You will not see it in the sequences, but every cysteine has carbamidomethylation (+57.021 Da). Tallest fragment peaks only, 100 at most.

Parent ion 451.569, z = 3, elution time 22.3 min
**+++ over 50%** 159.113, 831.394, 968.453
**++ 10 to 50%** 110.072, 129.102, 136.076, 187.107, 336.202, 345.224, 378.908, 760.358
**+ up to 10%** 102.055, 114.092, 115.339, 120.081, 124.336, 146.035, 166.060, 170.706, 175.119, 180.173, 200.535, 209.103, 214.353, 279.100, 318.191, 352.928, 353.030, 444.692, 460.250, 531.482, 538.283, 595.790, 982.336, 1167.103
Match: SVVVHAGQDDLGR (prob. 98%)
Elemental formula: C56H93N19O20; Calculated monoisotopic mass: 1351.6844 Da; Explained intensity: 63%; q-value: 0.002; Protein: Superoxide dismutase [Cu-Zn] (GSPATT00013429001, A0D4J6); Residues: 147-159; Taxon: Paramecium tetraurelia; Order taken from the database: S1-V2, G7-D9, L11-G12
Ions assigned: imm. H (110.07), a2 (159.11), y1 (175.12), b2 (187.11), internal HA (209.10), internal VVH (336.20), y3 (345.22), y4 (460.25), y7 (760.36), y8 (831.39), y9 (968.45)

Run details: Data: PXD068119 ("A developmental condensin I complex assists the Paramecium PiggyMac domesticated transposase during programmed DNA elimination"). Origin (species): Paramecium tetraurelia. Digestion enzyme: trypsin. The instrument was timsTOF Pro 2.